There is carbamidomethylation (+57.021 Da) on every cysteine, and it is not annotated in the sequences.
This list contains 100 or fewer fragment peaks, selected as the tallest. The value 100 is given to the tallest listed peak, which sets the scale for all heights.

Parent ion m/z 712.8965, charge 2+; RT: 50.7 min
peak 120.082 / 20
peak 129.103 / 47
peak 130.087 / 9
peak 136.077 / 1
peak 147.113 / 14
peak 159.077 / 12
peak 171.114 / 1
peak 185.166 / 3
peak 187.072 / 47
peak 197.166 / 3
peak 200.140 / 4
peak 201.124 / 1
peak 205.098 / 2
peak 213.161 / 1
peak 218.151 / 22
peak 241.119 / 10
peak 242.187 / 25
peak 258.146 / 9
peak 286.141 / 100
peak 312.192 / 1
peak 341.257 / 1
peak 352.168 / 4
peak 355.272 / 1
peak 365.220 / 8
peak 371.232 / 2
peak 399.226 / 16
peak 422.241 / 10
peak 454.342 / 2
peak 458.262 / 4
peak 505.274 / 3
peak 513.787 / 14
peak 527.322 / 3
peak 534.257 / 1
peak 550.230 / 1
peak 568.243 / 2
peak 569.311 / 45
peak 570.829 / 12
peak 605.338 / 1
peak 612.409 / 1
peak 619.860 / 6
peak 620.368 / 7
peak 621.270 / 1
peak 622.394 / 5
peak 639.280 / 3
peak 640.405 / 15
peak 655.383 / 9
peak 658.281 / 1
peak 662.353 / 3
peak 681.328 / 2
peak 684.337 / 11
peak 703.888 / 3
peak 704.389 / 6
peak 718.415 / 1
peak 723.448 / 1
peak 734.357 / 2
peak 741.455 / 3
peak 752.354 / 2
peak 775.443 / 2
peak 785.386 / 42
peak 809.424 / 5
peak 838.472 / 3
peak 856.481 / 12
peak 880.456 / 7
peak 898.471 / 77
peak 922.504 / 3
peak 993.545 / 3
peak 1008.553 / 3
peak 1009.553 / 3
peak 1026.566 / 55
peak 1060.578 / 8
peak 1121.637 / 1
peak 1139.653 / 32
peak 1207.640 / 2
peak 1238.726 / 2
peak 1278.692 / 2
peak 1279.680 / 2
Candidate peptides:
1) DAVLKLTDFGFAK	0.99
Modified residues: none; Monoisotopic mass: 1423.7711 Da; Mass error: +5.1 ppm; Bond coverage: 12 of 12; From protein: MAP kinase-activated protein kinase 3 (MAPKAPK3, Q16644); Precursor neutral mass: 1423.778 Da; Stretches of unproven order: none
Annotation: immonium F = 120.08 | y1-H2O+ = 129.10 | y1-NH3+ = 130.09 | y1+ = 147.11 | a2+ = 159.08 | int AV = 171.11 | int VL-CO = 185.17 | b2+ = 187.07 | y2-H2O+ = 200.14 | y2-NH3+ = 201.12 | int FG = 205.10 | int VL = 213.16 | y2+ = 218.15 | int LK = 242.19 | a3+ = 258.15 | b3+ = 286.14 | b6-NH3++ = 312.19 | int VLK = 341.26 | int FGF = 352.17 | int LKL = 355.27 | y3+ = 365.22 | b7++ = 371.23 | b4+ = 399.23 | y4+ = 422.24 | int VLKL = 454.34 | int KLTD = 458.26 | y9-NH3++ = 505.27 | y9++ = 513.79 | b5+ = 527.32 | y5+ = 569.31 | a6+ = 612.41 | y11++ = 619.86 | b6-H2O+ = 622.39 | b6+ = 640.41 | y12++ = 655.38 | y6+ = 684.34 | precursor-H2O++ = 703.89 | precursor-NH3++ = 704.39 | b7-H2O+ = 723.45 | b7+ = 741.46 | y7+ = 785.39 | b8-H2O+ = 838.47 | b8+ = 856.48 | y8-H2O+ = 880.46 | y8+ = 898.47 | y9-H2O+ = 1008.55 | y9-H2O+ 13C = 1009.55 | y9+ = 1026.57 | b10+ = 1060.58 | y10-H2O+ = 1121.64 | y10+ = 1139.65 | b11+ = 1207.64 | y11+ = 1238.73

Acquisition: The sample was sourced from Homo sapiens. Proteins were proteolysed with trypsin. Precursor fragmentation: HCD.